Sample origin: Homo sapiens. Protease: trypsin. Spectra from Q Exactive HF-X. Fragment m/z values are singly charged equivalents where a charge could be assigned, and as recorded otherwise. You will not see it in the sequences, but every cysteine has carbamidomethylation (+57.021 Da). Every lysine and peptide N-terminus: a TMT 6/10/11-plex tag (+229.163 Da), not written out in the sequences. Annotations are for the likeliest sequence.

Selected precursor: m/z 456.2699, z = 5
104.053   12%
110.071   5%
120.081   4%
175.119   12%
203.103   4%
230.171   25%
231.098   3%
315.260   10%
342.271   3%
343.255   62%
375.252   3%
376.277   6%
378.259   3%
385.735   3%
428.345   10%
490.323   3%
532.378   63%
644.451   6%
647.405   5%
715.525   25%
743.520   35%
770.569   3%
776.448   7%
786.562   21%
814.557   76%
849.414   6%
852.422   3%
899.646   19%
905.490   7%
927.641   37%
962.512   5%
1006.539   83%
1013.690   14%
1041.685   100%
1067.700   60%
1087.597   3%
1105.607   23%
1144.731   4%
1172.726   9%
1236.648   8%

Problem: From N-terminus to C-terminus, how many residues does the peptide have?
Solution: 14 residues.

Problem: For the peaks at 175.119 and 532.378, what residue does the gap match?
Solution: The gap comes to 357.259. The residue that fits is lysine (K) with a TMT 6/10/11-plex tag, residue mass 357.258.

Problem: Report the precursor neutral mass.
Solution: 2276.313 Da, obtained as 5 × (m/z − 1.00728).

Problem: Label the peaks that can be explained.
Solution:
175.12,y1 +R
532.38,y2 +K
647.41,y3 +D
776.45,y4 +E
905.49,y5 +E
1006.54,y6 +T
1105.61,y7 +V
1236.65,y8 +M
644.45,b2 +KG
743.52,b3 +V
814.56,b4 +A
927.64,b5 +I
1041.69,b6 +N
1172.73,b7 +M
1087.60,y7-H2O
715.53,a3
786.56,a4
899.65,a5
1013.69,a6
1144.73,a7
203.10,int. TE-CO
231.10,int. TE
104.05,imm(M)
230.17,cleaved tag

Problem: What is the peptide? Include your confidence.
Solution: KGVAINMVTEEDKR (99%)

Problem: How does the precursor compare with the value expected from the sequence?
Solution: Against the calculated m/z of 456.2699, the error is 0.0 ppm.

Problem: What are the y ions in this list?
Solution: y1, y2, y3, y4, y5, y6, y7 and y8.